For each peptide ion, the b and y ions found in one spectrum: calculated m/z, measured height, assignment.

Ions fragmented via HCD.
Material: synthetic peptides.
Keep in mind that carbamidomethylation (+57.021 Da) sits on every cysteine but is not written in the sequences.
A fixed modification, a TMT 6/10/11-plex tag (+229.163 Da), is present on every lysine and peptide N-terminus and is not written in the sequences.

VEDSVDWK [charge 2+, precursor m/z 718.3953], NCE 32
pico 562.355 intens. 100 <y2> | pico 874.436 intens. 88 <b6> |
pico 573.308 intens. 48 <b3> | pico 863.482 intens. 34 <y5> |
pico 376.276 intens. 22 <y1> | pico 329.239 intens. 20 <b1> |
pico 1107.552 intens. 19 <y7> | pico 677.382 intens. 15 <y3> |
pico 458.281 intens. 14 <b2> | pico 978.509 intens. 12 <y6> |
pico 660.340 intens. 11 <b4> | pico 759.409 intens. 11 <b5> |
pico 1060.515 intens. 8 <b7> | pico 776.450 intens. 6 <y4>

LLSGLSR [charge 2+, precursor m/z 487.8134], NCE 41
pico 600.392 intens. 100 <b4> | pico 175.119 intens. 73 <y1> |
pico 343.254 intens. 52 <b1> | pico 632.373 intens. 35 <y6> |
pico 456.338 intens. 31 <b2> | pico 543.370 intens. 30 <b3> |
pico 713.476 intens. 24 <b5> | pico 519.289 intens. 21 <y5> |
pico 262.151 intens. 10 <y2> | pico 432.257 intens. 10 <y4> |
pico 375.235 intens. 3 <y3>

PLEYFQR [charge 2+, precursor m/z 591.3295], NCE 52
pico 569.350 intens. 100 <b3> | pico 175.119 intens. 83 <y1> |
pico 440.307 intens. 67 <b2> | pico 613.309 intens. 13 <y4> |
pico 303.178 intens. 11 <y2> | pico 450.246 intens. 11 <y3> |
pico 732.413 intens. 9 <b4> | pico 327.223 intens. 6 <b1> |
pico 742.352 intens. 4 <y5>

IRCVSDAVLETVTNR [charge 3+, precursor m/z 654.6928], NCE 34
pico 480.760 intens. 100 <b6++> | pico 565.813 intens. 40 <b8++> |
pico 516.279 intens. 36 <b7++> | pico 590.326 intens. 29 <y5> |
pico 719.368 intens. 26 <y6> | pico 622.355 intens. 22 <b9++> |
pico 832.452 intens. 22 <y7> | pico 686.876 intens. 19 <b10++> |
pico 175.119 intens. 17 <y1> | pico 1002.558 intens. 14 <y9> |
pico 390.210 intens. 9 <y3> | pico 489.278 intens. 8 <y4> |
pico 737.400 intens. 8 <b11++> | pico 931.521 intens. 5 <y8> |
pico 1031.551 intens. 5 <b7> | pico 960.513 intens. 4 <b6> |
pico 1130.619 intens. 4 <b8> | pico 250.181 intens. 3 <b2++> |
pico 330.197 intens. 3 <b3++> | pico 423.247 intens. 3 <b5++> |
pico 289.162 intens. 2 <y2> | pico 343.254 intens. 2 <b1> |
pico 379.731 intens. 2 <b4++> | pico 786.935 intens. 2 <b12++> |
pico 837.458 intens. 2 <b13++> | pico 894.480 intens. 2 <b14++> |
pico 416.730 intens. 1 <y7++> | pico 1117.585 intens. 1 <y10> |
pico 1204.617 intens. 1 <y11>

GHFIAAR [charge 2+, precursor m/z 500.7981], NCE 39
pico 175.119 intens. 100 <y1> | pico 571.319 intens. 73 <b3> |
pico 424.251 intens. 66 <b2> | pico 755.440 intens. 33 <b5> |
pico 684.403 intens. 31 <b4> | pico 378.224 intens. 28 <b5++> |
pico 342.705 intens. 26 <b4++> | pico 287.192 intens. 17 <b1> |
pico 714.405 intens. 15 <y6> | pico 577.346 intens. 14 <y5> |
pico 826.477 intens. 12 <b6> | pico 317.193 intens. 10 <y3>

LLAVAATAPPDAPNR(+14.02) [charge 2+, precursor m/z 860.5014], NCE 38
pico 471.267 intens. 100 <y4> | pico 527.375 intens. 53 <b3> |
pico 343.254 intens. 44 <b1> | pico 456.338 intens. 39 <b2> |
pico 626.444 intens. 31 <b4> | pico 697.481 intens. 25 <b5> |
pico 780.400 intens. 18 <y7> | pico 768.518 intens. 17 <b6> |
pico 869.566 intens. 13 <b7> | pico 1094.559 intens. 13 <y11> |
pico 189.135 intens. 10 <y1> | pico 1023.522 intens. 9 <y10> |
pico 1264.664 intens. 9 <y13> | pico 400.230 intens. 8 <y3> |
pico 1377.749 intens. 8 <y14> | pico 940.603 intens. 7 <b8> |
pico 952.485 intens. 7 <y9> | pico 1193.627 intens. 7 <y12> |
pico 851.437 intens. 5 <y8> | pico 683.347 intens. 2 <y6> |
pico 1249.735 intens. 2 <b11> | pico 390.704 intens. 1 <y7++> |
pico 586.294 intens. 1 <y5>

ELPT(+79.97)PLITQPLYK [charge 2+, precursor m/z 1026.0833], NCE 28
pico 1301.803 intens. 100 <y9> | pico 472.297 intens. 99 <b2> |
pico 749.476 intens. 45 <y4> | pico 978.582 intens. 28 <y6> |
pico 359.213 intens. 24 <b1> | pico 750.364 intens. 19 <b4> |
pico 1579.870 intens. 18 <y11> | pico 376.276 intens. 16 <y1> |
pico 1073.584 intens. 12 <b7> | pico 539.339 intens. 9 <y2> |
pico 877.534 intens. 9 <y5> | pico 1091.666 intens. 8 <y7> |
pico 846.981 intens. 7 <y12++> | pico 790.439 intens. 5 <y11++> |
pico 569.350 intens. 3 <b3> | pico 960.500 intens. 3 <b6>

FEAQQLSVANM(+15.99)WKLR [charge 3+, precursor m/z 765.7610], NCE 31
pico 175.119 intens. 100 <y1> | pico 506.281 intens. 100 <b2> |
pico 705.377 intens. 100 <b4> | pico 833.435 intens. 100 <b5> |
pico 577.318 intens. 67 <b3> | pico 895.501 intens. 67 <y13++> |
pico 1033.552 intens. 67 <b7> | pico 1061.082 intens. 67 <b14++> |
pico 377.239 intens. 33 <b1> | pico 946.520 intens. 33 <b6> |
pico 960.022 intens. 33 <y14++>

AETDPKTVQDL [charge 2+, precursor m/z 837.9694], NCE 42
pico 646.325 intens. 100 <b4> | pico 430.250 intens. 26 <b2> |
pico 301.207 intens. 23 <b1> | pico 1029.614 intens. 18 <y7> |
pico 531.298 intens. 10 <b3> | pico 550.821 intens. 10 <b6++> |
pico 601.345 intens. 8 <b7++> | pico 772.422 intens. 5 <b10++> |
pico 650.879 intens. 4 <b8++> | pico 714.909 intens. 3 <b9++> |
pico 132.102 intens. 2 <y1> | pico 743.377 intens. 2 <b5> |
pico 932.561 intens. 2 <y6> | pico 1144.641 intens. 2 <y8> |
pico 375.187 intens. 1 <y3>

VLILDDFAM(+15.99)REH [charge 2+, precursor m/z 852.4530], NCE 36
pico 329.239 intens. 100 <b1> | pico 442.323 intens. 88 <b2> |
pico 898.545 intens. 61 <b6> | pico 555.407 intens. 53 <b3> |
pico 783.518 intens. 48 <b5> | pico 156.077 intens. 32 <y1> |
pico 668.491 intens. 21 <b4> | pico 806.361 intens. 14 <y6> |
pico 1116.650 intens. 13 <b8> | pico 1045.613 intens. 12 <b7> |
pico 921.388 intens. 11 <y7> | pico 441.220 intens. 10 <y3> |
pico 285.119 intens. 7 <y2> | pico 774.918 intens. 7 <b11++> |
pico 1036.415 intens. 5 <y8> | pico 1149.499 intens. 5 <y9> |
pico 1262.583 intens. 4 <y10> | pico 1375.667 intens. 4 <y11> |
pico 710.397 intens. 3 <b10++> | pico 1548.829 intens. 3 <b11>